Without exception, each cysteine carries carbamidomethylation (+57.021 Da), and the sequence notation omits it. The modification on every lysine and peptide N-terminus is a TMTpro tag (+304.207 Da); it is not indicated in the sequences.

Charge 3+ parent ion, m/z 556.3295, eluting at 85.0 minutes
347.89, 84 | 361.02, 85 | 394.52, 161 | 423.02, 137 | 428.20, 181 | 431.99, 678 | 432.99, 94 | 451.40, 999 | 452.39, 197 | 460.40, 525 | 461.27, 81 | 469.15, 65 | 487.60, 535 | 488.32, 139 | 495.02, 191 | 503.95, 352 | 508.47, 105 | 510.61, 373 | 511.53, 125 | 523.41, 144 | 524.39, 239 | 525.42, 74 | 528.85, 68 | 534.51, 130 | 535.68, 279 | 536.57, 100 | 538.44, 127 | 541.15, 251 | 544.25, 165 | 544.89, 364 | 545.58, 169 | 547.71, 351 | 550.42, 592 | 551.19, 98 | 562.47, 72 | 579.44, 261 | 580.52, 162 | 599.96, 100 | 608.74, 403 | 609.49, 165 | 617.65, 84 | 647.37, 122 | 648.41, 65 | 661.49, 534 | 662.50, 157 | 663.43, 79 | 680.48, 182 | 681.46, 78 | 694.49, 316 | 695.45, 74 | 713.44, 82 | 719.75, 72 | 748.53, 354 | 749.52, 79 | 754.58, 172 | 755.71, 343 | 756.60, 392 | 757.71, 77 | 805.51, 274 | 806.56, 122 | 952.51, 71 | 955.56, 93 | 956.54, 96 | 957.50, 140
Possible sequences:
#1 VSAVSGPADQK (confidence 0.99)
Mods: only the fixed ones
Molecular formula: C60[13C]14H125N15[15N]4O23
Monoisotopic mass: 1665.9547 Da
Error: +7.2 ppm
Intensity explained: 53%
Bonds covered: 6 of 10
Species: Homo sapiens
Residues whose order the peaks leave open: V1-V4, P7-A8
Matched peaks: 451.40 -> y1, 431.99 -> y5++, 550.42 -> parent-H2O+++, 487.60 -> b8++, 661.49 -> b4, 460.40 -> y6++, 608.74 -> b10++, 544.89 -> b9++, 748.53 -> b5, 503.95 -> y7++, 694.49 -> y3, 805.51 -> b6, 579.44 -> y2, 452.39 -> y1 iso1, 662.50 -> b4 iso1, 534.51 -> a3, 806.56 -> b6 iso1, 599.96 -> b10-H2O++, 347.89 -> y3++, 749.52 -> b5 iso1, 695.45 -> y3 iso1

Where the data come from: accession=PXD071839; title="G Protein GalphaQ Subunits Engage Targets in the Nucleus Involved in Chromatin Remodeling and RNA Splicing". Sample source (organism): Homo sapiens. Recorded for this sample: strain: HEK293A; material: cells; extract: streptavidin pulldown of biotinylated proteins; multiplexed conditions: Galphaq(Q209L)-TurboID, Galphaq(wild type)-TurboID, TurboID-CaaX control. The digesting enzyme was trypsin. Note that the data were acquired on Orbitrap Fusion with CID fragmentation. Fragment tolerance: 0.5 m/z.